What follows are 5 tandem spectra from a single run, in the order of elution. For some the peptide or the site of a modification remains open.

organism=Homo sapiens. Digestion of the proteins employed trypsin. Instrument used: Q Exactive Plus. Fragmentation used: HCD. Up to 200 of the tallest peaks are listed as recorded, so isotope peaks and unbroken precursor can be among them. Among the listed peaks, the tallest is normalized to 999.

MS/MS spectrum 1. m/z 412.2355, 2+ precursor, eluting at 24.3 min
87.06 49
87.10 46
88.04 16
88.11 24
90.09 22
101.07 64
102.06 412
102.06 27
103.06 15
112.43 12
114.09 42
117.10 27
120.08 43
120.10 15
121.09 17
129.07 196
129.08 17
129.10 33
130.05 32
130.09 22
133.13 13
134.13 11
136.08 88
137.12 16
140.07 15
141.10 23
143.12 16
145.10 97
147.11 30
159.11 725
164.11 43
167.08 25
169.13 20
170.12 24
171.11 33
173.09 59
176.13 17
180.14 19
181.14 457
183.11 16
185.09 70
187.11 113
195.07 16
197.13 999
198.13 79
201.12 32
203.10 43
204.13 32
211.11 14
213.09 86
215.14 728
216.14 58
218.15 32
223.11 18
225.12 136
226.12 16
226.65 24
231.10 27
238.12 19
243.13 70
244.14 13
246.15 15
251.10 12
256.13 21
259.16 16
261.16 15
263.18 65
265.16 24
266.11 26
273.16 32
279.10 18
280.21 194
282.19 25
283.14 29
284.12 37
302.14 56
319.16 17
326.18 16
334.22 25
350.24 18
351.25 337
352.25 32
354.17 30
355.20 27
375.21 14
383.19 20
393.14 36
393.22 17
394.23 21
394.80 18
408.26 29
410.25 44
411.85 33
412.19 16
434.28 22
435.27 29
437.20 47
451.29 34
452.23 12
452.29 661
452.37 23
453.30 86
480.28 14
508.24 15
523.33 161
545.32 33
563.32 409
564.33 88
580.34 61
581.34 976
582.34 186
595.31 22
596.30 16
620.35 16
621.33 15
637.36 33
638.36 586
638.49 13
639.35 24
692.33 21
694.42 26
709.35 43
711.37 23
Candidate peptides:
- ELEATVR[+6.0201] (0.60)
- ELETAVR[+6.0201] (0.35)
The order of two neighbouring residues is in doubt.
Precursor neutral mass: 822.456 Da
Interpreted peaks under the best match: 581.34: y5 | 215.14: a2 | 452.29: y4 | 181.14: y1 | 102.06: a1 | 563.32: y5-H2O | 280.21: y2 | 582.34: y5 M+1 | 225.12: b2-H2O | 145.10: int AT-CO | 564.33: y5-H2O M+1 | 453.30: y4 M+1 | 243.13: b2 | 263.18: y2-NH3 | 173.09: int AT | 216.14: a2 M+1 | 302.14: int EAT | 164.11: y1-NH3 | 284.12: int EAT-H2O | 201.12: int TV | 354.17: b3-H2O | 435.27: y4-NH3 | 694.42: y6 | 226.65: y4^2 | 434.28: y4-H2O | 183.11: int TV-H2O | 103.06: a1 M+1 | 244.14: b2 M+1

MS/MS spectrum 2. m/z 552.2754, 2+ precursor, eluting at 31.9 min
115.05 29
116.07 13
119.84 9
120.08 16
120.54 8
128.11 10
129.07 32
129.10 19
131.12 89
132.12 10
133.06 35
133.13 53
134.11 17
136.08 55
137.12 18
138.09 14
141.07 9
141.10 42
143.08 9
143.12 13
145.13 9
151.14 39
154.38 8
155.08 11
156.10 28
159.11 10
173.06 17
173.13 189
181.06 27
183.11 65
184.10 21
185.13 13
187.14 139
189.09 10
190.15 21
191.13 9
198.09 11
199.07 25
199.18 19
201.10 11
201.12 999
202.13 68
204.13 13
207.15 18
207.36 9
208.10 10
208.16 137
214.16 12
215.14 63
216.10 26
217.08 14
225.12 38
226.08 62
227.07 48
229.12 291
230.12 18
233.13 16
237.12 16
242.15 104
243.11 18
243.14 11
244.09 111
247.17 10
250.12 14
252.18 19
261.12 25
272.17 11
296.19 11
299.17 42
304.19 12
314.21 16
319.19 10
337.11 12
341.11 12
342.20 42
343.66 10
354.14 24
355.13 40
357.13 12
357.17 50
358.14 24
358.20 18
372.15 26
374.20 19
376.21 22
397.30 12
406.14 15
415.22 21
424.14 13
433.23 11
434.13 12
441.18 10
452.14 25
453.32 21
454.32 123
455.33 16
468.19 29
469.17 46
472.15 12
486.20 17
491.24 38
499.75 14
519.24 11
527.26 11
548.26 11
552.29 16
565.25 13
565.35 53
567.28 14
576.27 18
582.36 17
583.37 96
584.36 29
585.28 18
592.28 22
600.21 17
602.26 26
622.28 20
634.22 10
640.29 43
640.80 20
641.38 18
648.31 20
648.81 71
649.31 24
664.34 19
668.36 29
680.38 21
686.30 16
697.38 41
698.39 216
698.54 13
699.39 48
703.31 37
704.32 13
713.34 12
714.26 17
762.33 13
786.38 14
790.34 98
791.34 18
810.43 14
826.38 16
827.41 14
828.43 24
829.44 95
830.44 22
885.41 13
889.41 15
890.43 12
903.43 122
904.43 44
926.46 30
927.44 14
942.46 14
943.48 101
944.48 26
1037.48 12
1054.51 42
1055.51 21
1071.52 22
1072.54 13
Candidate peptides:
- TVLSTGMDNR[+10.0083] (0.99)
Cleavages seen: 6 of 9; Source protein: DNA replication ATP-dependent helicase/nuclease DNA2 (DNA2, P51530); Precursor neutral mass: 1102.536 Da
Interpreted peaks: 201.12: b2 | 173.13: a2 | 903.43: y8 | 790.34: y7 | 202.13: b2 M+1 | 183.11: b2-H2O | 904.43: y8 M+1 | 299.17: y2 | 703.31: y6 | 602.26: y5 | 791.34: y7 M+1 | 314.21: b3 | 185.13: y1 | 704.32: y6 M+1 | 885.41: y8-H2O | 296.19: b3-H2O

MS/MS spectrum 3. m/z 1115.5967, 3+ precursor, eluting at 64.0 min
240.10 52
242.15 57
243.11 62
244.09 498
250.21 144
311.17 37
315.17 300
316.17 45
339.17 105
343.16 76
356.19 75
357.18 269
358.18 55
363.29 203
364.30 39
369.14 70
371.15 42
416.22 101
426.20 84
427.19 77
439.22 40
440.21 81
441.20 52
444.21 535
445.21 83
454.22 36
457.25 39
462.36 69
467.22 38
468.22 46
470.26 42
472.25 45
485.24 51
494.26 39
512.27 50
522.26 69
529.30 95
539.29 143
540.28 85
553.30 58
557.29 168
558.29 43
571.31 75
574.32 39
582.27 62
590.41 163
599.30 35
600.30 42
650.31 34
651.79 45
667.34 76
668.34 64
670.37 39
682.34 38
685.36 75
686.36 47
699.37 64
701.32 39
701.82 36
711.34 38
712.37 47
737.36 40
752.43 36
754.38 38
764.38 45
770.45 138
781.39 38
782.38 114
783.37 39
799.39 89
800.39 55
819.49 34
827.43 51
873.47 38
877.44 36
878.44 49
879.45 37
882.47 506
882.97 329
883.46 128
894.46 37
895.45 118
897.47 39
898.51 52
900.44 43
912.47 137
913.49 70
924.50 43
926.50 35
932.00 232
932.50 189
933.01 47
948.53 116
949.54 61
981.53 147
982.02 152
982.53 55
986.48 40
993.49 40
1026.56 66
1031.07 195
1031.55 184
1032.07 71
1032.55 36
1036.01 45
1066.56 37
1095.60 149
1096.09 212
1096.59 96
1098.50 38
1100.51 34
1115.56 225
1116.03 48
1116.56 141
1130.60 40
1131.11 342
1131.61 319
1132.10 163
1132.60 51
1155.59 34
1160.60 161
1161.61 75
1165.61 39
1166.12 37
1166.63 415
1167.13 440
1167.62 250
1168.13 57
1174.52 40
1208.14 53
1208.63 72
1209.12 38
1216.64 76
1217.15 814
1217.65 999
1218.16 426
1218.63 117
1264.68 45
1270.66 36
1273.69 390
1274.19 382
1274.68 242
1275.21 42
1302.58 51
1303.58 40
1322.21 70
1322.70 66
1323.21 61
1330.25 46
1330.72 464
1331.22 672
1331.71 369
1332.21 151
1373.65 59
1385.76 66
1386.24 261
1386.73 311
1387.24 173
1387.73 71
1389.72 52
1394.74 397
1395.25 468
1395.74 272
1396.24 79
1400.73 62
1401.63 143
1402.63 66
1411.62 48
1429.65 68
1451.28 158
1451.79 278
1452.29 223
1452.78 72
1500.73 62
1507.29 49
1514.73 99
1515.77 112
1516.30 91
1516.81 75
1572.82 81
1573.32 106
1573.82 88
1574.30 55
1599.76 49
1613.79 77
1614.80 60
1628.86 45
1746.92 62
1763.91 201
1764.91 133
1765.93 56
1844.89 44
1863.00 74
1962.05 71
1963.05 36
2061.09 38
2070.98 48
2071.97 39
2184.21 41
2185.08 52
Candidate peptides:
- TVNELQNLTAAEVVVPR[+6.0201]DQTPDENDQVIVK[+4.0251] (0.99)
Cleavages seen: 21 of 29; Source protein: Insulin-like growth factor 2 mRNA-binding protein 1 (IGF2BP1, Q9NZI8); Precursor neutral mass: 3343.768 Da
Interpreted peaks: 1217.65: y22^2 M+1 | 1217.15: y22^2 | 1331.22: y24^2 M+1 | 444.21: b4 | 882.47: y15^2 | 244.09: int NE | 1395.25: y25^2 M+1 | 1330.72: y24^2 | 1167.13: y21^2 M+1 | 1218.16: y22^2 M+2 | 1166.63: y21^2 | 1394.74: y25^2 | 1273.69: y23^2 | 1274.19: y23^2 M+1 | 1331.71: y24^2 M+2 | 1131.11: y20^2 | 882.97: y15^2 M+1 | 1131.61: y20^2 M+1 | 1386.73: y25-NH3^2 M+1 | 315.17: b3 | 1451.79: y26^2 M+1 | 1395.74: y25^2 M+2 | 357.18: int NEL | 1386.24: y25-NH3^2 | 1167.62: y21^2 M+2 | 1274.68: y23^2 M+2 | 932.00: y16^2 | 1452.29: y26^2 M+2 | 363.29: y3 | 1763.91: y15 | 1031.07: y18^2 | 932.50: y16^2 M+1 | 1387.24: y25-NH3^2 M+2 | 557.29: b5 | 590.41: y5 | 1451.28: y26^2 | 1332.21: y24^2 M+3 | 1095.60: y19^2 | 981.53: y17^2 | 250.21: y2 | 539.29: b5-H2O | 912.47: b8 | 1764.91: y15 M+1 | 883.46: y15^2 M+2 | 895.45: b8-NH3 | 948.53: y8 | 782.38: b7-NH3 | 1573.32: y28^2 M+1 | 339.17: int NEL-H2O | 416.22: a4 | 529.30: a5 | 799.39: b7 | 1573.82: y28^2 M+2 | 426.20: b4-H2O | 445.21: b4 M+1 | 1572.82: y28^2 | 1396.24: y25^2 M+3 | 427.19: b4-NH3 | 667.34: b6-H2O | 343.16: int VNE | 356.19: int LQN | 685.36: b6 | 1863.00: y16 | 1452.78: y26^2 M+3 | 1962.05: y17 | 1387.73: y25-NH3^2 M+3 | 1322.21: y24-NH3^2 | 462.36: y4 | 1322.70: y24-NH3^2 M+1 | 243.11: int QN | 1323.21: y24-NH3^2 M+2 | 949.54: y8 M+1 | 1168.13: y21^2 M+3 | 242.15: int LQ | 1765.93: y15 M+2 | 358.18: int NEL M+1 | 1208.14: y22-H2O^2 | 1389.72: y12 | 485.24: int NELQ | 1507.29: y27-NH3^2 | 933.01: y16^2 M+2 | 686.36: b6 M+1 | 316.17: b3 M+1 | 1264.68: y23-H2O^2 | 558.29: b5 M+1 | 364.30: y3 M+1 | 781.39: b7-H2O | 1066.56: b10-H2O | 1963.05: y17 M+1 | 1155.59: b11 | 819.49: y7

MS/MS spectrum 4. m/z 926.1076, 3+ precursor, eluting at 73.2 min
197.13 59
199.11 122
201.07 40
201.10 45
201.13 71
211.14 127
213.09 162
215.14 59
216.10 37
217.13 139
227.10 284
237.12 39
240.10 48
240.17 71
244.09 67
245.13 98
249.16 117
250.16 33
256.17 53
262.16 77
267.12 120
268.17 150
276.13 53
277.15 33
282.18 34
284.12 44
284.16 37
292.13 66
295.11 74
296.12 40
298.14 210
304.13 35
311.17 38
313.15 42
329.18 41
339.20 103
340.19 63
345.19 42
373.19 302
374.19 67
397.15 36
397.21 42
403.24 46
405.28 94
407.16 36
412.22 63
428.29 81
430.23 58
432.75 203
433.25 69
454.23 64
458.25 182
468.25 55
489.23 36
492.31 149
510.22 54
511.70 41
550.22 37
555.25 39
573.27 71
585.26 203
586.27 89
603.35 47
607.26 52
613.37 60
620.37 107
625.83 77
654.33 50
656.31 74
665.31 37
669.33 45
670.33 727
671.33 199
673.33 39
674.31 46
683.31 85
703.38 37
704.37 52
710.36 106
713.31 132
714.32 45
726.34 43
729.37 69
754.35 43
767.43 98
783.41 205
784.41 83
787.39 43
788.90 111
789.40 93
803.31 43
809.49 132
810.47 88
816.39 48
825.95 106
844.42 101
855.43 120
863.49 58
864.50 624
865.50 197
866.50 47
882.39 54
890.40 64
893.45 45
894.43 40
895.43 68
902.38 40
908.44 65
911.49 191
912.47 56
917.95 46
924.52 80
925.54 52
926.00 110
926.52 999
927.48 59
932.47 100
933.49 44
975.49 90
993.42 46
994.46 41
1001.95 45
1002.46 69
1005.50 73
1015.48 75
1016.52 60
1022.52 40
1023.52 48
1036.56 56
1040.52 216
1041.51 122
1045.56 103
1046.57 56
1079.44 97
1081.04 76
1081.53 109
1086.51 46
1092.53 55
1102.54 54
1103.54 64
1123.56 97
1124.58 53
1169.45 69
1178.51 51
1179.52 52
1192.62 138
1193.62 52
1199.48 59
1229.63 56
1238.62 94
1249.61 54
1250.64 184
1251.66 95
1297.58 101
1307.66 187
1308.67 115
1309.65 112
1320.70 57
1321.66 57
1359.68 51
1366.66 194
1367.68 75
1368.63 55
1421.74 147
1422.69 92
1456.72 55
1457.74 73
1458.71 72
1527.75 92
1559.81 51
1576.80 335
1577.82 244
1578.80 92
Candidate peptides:
- YIYDQC[+125.0477]PAVAGYGPIEQLPDYNR[+6.0201] (0.90)
Source protein: Cytochrome b-c1 complex subunit 1, mitochondrial (UQCRC1, P31930); Precursor neutral mass: 2775.301 Da
Interpreted peaks: 670.33: y5 | 1040.52: y8 | 783.41: y6 | 671.33: y5 M+1 | 1307.66: y11 | 1250.64: y10 | 458.25: y3 | 268.17: int PAV | 249.16: a2 | 1308.67: y11 M+1 | 339.20: int QLP | 1079.44: b8 | 1251.66: y10 M+1 | 1527.75: y13 | 683.31: b5 | 784.41: y6 M+1 | 625.83: y10^2 | 573.27: y4 | 292.13: int AGY | 454.23: int QLPD | 340.19: int PIE | 412.22: a3 | 468.25: int PIEQ | 1102.54: y19-H2O^2 | 1179.52: b9 M+1 | 1178.51: b9 | 654.33: y11^2 | 893.45: y7-H2O | 933.49: y17^2 | 894.43: y7-NH3 | 555.25: b4 | 397.15: int C[+125.0477]PA | 277.15: b2 | 250.16: a2 M+1

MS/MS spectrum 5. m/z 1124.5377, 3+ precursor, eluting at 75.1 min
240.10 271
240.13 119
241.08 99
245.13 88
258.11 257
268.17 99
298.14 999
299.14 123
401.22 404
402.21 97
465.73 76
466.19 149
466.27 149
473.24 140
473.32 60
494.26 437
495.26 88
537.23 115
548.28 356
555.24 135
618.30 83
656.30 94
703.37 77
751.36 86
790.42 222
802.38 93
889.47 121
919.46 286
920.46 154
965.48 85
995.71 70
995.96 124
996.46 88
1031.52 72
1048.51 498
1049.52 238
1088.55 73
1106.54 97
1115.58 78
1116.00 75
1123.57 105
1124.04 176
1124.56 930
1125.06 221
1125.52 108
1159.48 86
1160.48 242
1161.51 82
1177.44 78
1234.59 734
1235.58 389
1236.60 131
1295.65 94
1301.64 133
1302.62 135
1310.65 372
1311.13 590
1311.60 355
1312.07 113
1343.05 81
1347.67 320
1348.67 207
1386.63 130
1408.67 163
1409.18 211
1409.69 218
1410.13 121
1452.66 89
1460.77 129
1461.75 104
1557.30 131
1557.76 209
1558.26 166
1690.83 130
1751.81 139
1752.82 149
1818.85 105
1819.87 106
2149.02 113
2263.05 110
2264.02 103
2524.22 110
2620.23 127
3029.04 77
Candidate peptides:
- EQPEAPVPFLDSNQENDLLWEEK[+114.0429]FPER selected as M+1 (0.85)
- EQPEAPVPFLDSNQEN[+0.9840]DLLWEEK[+114.0429]FPER (0.10)
Either deamidation, or the instrument picked a heavier isotope.
Cleavages seen: 14 of 26; Source protein: Protein downstream neighbor of Son (DONSON, Q9NYP3); Precursor neutral mass: 3370.591 Da (M+1 peak)
Interpreted peaks under the best match: 298.14: int PEA | 1234.59: y8 | 1048.51: y7 | 494.26: int PEAPV | 401.22: y3 | 1235.58: y8 M+1 | 1310.65: b12 | 548.28: y4 | 1347.67: y9 | 919.46: y6 | 240.10: b2-H2O | 258.11: b2 | 1049.52: y7 M+1 | 790.42: y5 | 1557.76: y11-H2O | 1348.67: y9 M+1 | 1408.67: y22^2 | 920.46: y6 M+1 | 466.19: b4-H2O | 473.24: int PFLD | 555.24: b5 | 1301.64: y20-H2O^2 | 1236.60: y8 M+2 | 1460.77: y10 | 2620.23: y20 | 299.14: int PEA M+1 | 537.23: b5-H2O | 2263.05: y17 | 1818.85: y13 | 241.08: b2-NH3 | 268.17: int APV | 402.21: y3 M+1 | 245.13: int PF | 495.26: int PEAPV M+1 | 751.36: b7